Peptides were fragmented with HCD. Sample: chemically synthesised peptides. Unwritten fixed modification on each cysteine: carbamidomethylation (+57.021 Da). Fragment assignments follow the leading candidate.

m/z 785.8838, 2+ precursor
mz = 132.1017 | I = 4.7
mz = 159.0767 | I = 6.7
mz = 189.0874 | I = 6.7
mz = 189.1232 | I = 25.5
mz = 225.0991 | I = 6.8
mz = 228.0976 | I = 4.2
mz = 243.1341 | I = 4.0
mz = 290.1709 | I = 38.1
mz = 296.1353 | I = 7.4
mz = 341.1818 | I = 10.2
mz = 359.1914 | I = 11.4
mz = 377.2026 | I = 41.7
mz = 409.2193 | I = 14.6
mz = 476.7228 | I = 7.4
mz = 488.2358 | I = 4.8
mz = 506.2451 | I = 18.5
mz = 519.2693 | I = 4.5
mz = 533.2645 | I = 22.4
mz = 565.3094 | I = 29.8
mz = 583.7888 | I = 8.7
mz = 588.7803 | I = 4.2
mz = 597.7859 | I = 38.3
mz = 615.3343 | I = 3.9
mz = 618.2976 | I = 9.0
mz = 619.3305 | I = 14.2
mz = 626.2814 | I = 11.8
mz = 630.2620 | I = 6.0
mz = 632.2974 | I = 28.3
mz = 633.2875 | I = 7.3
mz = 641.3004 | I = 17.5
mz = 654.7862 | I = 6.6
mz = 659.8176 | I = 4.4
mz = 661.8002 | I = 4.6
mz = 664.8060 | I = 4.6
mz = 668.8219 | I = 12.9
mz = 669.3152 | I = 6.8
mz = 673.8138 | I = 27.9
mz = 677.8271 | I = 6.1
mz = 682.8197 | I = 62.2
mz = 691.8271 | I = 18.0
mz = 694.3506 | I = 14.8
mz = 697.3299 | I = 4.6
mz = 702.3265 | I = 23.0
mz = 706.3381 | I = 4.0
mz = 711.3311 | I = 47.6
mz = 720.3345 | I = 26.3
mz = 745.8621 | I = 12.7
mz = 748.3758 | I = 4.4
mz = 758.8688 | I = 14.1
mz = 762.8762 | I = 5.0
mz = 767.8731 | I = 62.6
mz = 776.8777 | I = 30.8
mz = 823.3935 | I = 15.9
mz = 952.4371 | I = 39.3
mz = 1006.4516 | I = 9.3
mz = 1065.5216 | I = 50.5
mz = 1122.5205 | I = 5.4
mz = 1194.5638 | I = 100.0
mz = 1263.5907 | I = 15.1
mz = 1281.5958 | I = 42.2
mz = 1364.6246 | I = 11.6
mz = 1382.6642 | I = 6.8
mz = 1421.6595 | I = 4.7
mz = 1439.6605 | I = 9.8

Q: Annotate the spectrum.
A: y1 (132.1017), y2 (189.1232), y3 (290.1709), y4 (377.2026), y5 (506.2451), y6 (619.3305), y7 (748.3758), y9 (1006.4516), b2 (225.0991), b3 (296.1353), b4 (409.2193), b6 (565.3094), b7 (694.3506), b8 (823.3935), b9 (952.4371), b9++ (476.7228), b10 (1065.5216), b10++ (533.2645), b11 (1194.5638), b11++ (597.7859), b12 (1281.5958), b12++ (641.3004), b13++ (691.8271), b14 (1439.6605), b14++ (720.3345), y4-H2O (359.1914), y5-H2O (488.2358), b11-H2O++ (588.7803), b12-H2O (1263.5907), b12-H2O++ (632.2974), b13-H2O (1364.6246), b13-H2O++ (682.8197), b14-H2O (1421.6595), b14-H2O++ (711.3311), p-H2O++ (776.8777), TG internal (159.0767), ST internal (189.0874), EL internal (243.1341)

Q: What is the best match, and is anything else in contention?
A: SHAIGVEEELESTGI
Certainty: 99%
Competing matches: none

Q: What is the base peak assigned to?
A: The peak at m/z 1194.5638 is b11: the first 11 residues (SHAIGVEEELE), charge 1+.

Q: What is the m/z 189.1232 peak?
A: The annotation at m/z 189.1232 is y2, which stands for the last 2 residues (GI), charge 1+.